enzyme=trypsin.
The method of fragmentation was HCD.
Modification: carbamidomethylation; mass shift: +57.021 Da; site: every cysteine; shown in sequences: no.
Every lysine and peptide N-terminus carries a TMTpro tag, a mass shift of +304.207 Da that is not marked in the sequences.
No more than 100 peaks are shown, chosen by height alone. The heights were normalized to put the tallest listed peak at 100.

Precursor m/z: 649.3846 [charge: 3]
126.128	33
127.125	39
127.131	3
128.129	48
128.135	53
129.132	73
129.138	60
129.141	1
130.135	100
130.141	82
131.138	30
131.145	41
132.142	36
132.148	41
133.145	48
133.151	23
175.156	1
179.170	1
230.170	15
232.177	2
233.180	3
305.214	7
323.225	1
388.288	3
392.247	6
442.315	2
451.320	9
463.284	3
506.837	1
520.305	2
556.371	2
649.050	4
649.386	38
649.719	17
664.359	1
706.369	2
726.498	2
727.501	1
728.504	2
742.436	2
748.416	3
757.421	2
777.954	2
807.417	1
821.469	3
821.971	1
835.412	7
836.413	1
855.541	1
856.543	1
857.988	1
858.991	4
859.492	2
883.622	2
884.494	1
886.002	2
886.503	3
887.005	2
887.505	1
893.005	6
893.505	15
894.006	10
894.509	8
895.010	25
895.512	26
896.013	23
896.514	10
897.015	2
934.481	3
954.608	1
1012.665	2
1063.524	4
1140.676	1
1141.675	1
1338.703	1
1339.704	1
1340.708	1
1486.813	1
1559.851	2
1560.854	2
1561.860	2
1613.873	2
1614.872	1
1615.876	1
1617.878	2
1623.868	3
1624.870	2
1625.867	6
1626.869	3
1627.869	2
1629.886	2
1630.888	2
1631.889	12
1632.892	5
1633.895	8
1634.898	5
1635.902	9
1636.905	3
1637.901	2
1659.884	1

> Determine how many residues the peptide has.
Length: 10 residues.

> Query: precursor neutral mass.
The value is 1945.132 Da, the product of (m/z − 1.00728) and 3.

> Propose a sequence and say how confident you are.
SAGEGEVEKK
Chance of being right: 99%

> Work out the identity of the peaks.
126.128 → reporter ion
127.125 → reporter ion
127.131 → reporter ion
128.129 → reporter ion
128.135 → reporter ion
129.132 → reporter ion
129.138 → reporter ion
129.141 → reporter ion
130.135 → reporter ion
130.141 → reporter ion
131.138 → reporter ion
131.145 → reporter ion
132.142 → reporter ion
132.148 → reporter ion
133.145 → reporter ion
133.151 → reporter ion
305.214 → cleaved tag
392.247 → b1
442.315 → y2++
451.320 → y1
463.284 → b2
506.837 → y3++
520.305 → b3
556.371 → y4++
649.386 → parent+++
649.719 → parent+++ isotope
706.369 → b5
742.436 → y8++
748.416 → b9++
777.954 → y9++
807.417 → a6
835.412 → b6
836.413 → b6 isotope
883.622 → y2
934.481 → b7
1012.665 → y3
1063.524 → b8

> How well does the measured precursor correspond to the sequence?
The calculated value is m/z 649.3840, and the resulting error is +0.9 ppm.

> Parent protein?
Spliceosome-associated protein CWC27 homolog (CWC27, Q6UX04, Homo sapiens), residues 299 to 308.

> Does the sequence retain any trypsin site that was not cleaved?
1 missed, following K9.